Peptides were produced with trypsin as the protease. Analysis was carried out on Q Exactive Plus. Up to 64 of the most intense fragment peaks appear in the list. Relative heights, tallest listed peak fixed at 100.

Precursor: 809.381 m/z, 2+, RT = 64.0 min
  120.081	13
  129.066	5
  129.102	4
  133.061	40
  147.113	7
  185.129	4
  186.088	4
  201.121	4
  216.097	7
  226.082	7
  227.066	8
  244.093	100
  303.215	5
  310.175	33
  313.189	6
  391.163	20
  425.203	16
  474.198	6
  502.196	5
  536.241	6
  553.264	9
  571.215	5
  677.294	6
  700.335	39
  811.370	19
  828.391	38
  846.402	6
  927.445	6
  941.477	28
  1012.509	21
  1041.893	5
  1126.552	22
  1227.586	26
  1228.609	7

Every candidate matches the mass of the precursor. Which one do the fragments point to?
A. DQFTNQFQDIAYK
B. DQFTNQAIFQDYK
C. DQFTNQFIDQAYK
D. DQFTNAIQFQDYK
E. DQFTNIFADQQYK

The answer is D, DQFTNAIQFQDYK. For the b and y ions, the match counts are 7 for A, 10 for B, 7 for C, 13 for D and 7 for E.

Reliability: very strong
Peak assignments:
- 147.113: y_1
- 310.175: y_2
- 425.203: y_3
- 553.264: y_4
- 700.335: y_5
- 828.391: y_6
- 941.477: y_7
- 1012.509: y_8
- 1126.552: y_9
- 1227.586: y_10
- 244.093: b_2
- 391.163: b_3
- 677.294: b_6
- 129.102: y_1-H2O
- 536.241: y_4-NH3
- 811.370: y_6-NH3
- 226.082: b_2-H2O
- 227.066: b_2-NH3
- 474.198: b_4-H2O
- 216.097: a_2
- 185.129: int(AI)
- 186.088: int(NA)
- 313.189: int(AIQ)
- 120.081: Imm-F